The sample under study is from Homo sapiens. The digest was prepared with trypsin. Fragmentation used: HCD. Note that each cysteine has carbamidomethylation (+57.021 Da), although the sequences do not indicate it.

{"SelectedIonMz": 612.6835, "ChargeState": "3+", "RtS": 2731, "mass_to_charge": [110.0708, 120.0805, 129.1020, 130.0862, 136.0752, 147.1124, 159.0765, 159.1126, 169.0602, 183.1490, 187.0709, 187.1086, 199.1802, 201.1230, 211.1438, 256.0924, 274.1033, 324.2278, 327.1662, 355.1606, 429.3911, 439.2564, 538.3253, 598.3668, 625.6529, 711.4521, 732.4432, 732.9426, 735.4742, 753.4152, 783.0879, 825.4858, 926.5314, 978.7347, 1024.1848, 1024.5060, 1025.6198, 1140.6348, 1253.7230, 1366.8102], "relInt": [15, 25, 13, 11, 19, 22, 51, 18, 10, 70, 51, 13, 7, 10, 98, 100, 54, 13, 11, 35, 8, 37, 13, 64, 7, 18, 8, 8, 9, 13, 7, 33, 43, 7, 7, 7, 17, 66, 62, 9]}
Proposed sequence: DASVPLIDVTNLPTPRK
Certainty: 0.99
Other possibilities: none
Mods: none; Elemental formula: C81H138N22O26; Calculated monoisotopic mass: 1835.0153 Da; Protein match: Exocyst complex component 4 (EXOC4, Q96A65); Precursor neutral mass: 1835.029 Da; Residues whose order the peaks leave open: D1-A2, P13-R16
Peak assignments:
  129.10 y1-H2O
  130.09 y1-NH3
  147.11 y1
  159.08 a2
  159.11 int. SV-CO
  169.06 b2-H2O
  183.15 int. PL-CO
  187.07 b2
  187.11 int. SV
  201.12 int. VT
  211.14 int. PL
  256.09 b3-H2O
  274.10 b3
  324.23 int. PLI
  355.16 b4-H2O
  439.26 int. PLID
  538.33 int. PLIDV
  598.37 y5
  711.45 y6
  732.44 y13++
  732.94 y13++ iso1
  825.49 y7
  926.53 y8
  1025.62 y9
  1140.63 y10
  1253.72 y11
  1366.81 y12